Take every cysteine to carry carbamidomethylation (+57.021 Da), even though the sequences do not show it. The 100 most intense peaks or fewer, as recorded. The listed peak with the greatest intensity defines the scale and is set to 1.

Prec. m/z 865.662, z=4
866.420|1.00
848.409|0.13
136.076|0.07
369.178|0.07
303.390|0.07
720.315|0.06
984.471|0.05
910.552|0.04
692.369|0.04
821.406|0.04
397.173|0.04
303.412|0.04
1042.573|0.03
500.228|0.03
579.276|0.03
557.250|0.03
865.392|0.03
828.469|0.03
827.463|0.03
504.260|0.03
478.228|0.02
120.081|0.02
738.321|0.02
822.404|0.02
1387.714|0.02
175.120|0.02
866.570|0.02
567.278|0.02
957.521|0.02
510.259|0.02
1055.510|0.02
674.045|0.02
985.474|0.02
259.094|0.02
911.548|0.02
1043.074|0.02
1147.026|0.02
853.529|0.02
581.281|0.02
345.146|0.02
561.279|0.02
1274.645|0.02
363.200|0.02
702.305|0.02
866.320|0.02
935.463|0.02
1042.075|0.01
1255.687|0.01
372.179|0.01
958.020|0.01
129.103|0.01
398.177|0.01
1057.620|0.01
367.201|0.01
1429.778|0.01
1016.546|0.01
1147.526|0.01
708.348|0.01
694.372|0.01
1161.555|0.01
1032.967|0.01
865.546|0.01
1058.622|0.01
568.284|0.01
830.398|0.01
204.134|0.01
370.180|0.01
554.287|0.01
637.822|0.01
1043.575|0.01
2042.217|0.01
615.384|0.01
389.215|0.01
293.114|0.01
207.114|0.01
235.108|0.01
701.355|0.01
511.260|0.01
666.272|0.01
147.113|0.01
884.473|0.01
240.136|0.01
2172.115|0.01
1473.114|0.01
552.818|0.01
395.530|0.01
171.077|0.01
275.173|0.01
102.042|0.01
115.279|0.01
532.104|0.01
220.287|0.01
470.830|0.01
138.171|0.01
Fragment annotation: 175.12 (y1); 363.20 (y3); 478.23 (y4); 579.28 (y5); 692.37 (y6); 984.47 (y8); 1055.51 (y9); 821.41 (b7); 171.08 (b2-H2O); 372.18 (internal EEL); 120.08 (imm(F)); 136.08 (imm(Y)); 822.40 (b7 iso1); 985.47 (y8 iso1)
Peptide: TSDFEKLPDKPGDEELDM[+15.9949]LDLAYELTDTSR
Estimated probability: 85%
Also possible: TSDFEKLPDKP[+15.9949]GDEELDMLDLAYELTDTSR 5%
Elemental formula: C148H231N35O58S
Calculated monoisotopic mass: 3458.5923 Da
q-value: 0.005
Source protein: Adrenodoxin-like protein 2, mitochondrial (Fdx2, Q8SZA8)
Residues: 95-124
Residues whose order the peaks leave open: T1-L7, P8-L21, Y23-E24, T28-S29

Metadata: The sample derives from Drosophila melanogaster. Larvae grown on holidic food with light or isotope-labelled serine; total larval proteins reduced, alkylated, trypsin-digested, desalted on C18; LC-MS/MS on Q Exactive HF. Digestion: trypsin. Fragmentation was carried out by HCD.